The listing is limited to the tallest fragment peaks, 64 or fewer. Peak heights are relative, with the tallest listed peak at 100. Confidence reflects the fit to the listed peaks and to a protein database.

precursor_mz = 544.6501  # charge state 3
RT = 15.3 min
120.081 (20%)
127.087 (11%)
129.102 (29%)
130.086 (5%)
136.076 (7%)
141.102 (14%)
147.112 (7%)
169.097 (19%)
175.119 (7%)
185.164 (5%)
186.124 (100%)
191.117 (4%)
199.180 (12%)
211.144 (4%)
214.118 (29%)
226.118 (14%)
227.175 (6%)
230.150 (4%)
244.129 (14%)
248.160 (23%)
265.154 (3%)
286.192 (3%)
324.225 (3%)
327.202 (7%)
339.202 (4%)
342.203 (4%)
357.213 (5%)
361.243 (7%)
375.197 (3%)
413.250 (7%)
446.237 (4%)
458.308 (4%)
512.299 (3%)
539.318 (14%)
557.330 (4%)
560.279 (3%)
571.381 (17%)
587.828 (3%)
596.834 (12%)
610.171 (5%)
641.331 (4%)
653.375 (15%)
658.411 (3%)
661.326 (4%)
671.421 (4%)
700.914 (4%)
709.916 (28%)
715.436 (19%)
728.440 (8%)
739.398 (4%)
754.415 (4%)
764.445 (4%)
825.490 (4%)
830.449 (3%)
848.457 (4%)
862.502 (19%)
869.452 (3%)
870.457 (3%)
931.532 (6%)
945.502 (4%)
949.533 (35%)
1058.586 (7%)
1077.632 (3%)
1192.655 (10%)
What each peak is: 147.112 (y1) | 248.160 (y2) | 361.243 (y3) | 571.381 (y5) | 286.192 (y5^2+) | 658.411 (y6) | 715.436 (y7) | 862.502 (y8) | 949.533 (y9) | 1077.632 (y10) | 539.318 (y10^2+) | 1192.655 (y11) | 596.834 (y11^2+) | 653.375 (y12^2+) | 709.916 (y13^2+) | 214.118 (b2) | 327.202 (b3) | 342.203 (b6^2+) | 129.102 (y1-18) | 130.086 (y1-17) | 230.150 (y2-18) | 931.532 (y9-18) | 587.828 (y11-18^2+) | 700.914 (y13-18^2+) | 186.124 (a2) | 199.180 (internal-IL-28) | 211.144 (internal-PL) | 227.175 (internal-IL) | 244.129 (internal-DK) | 324.225 (internal-PLI) | 357.213 (internal-LDK) | 120.081 (Imm-F)
Assignment: NVILDKSFGSPLITK
Match probability: 0.99
Mods: none
Elemental formula: C75H126N18O22
Cleavages seen: 12 of 14
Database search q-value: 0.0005
Precursor neutral mass: 1630.928 Da
Order not shown by the fragments: N1-V2, P11-L12

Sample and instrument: Sample details: organism: unclassified Chromatiaceae bacterium; strain: isolate SS13; material: cells. Protease for the digest: trypsin. Measured on Q Exactive HF.